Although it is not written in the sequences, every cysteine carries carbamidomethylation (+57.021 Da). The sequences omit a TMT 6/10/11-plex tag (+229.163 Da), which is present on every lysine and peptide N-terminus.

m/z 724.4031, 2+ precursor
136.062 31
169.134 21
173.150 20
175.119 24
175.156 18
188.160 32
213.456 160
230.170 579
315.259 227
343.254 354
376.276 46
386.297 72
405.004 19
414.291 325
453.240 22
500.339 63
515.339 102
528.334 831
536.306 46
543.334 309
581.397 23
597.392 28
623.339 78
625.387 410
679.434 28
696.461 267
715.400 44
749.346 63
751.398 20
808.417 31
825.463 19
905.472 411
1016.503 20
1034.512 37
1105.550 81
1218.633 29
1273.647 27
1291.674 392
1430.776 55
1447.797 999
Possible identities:
1. LAEPGQSCK | 99%
Theoretical neutral mass: 1446.7906 Da
Precursor error: +0.7 ppm
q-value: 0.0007
Source protein: Alpha-1,6-mannosylglycoprotein 6-beta-N-acetylglucosaminyltransferase A (MGAT5, Q09328)
Location: 642-650
Species: Homo sapiens
Observed mass: 1446.792 Da
Order taken from the database: none
Peak identities: y1 = 376.276, y2 = 536.306, y3 = 623.339, y4 = 751.398, y5 = 808.417, y6 = 905.472, y6(2+) = 453.240, y7 = 1034.512, y8 = 1105.550, b1 = 343.254, b2 = 414.291, b3 = 543.334, b6 = 825.463, y7-H2O = 1016.503, a1 = 315.259, a2 = 386.297, a3 = 515.339, prec-H2O(2+) = 715.400, prec = 1447.797, tag ion = 230.170

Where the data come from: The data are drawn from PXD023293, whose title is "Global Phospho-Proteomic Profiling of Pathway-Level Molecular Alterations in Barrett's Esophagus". Organism of origin: Homo sapiens. Recorded for this sample: material: esophageal biopsy; multiplexed: Barrett's esophagus, paired adjacent normal and non-Barrett's control biopsies. Cleaved with trypsin. Recorded on Q Exactive HF-X. Where isotope peaks gave a fragment's charge, it was converted to its singly charged m/z.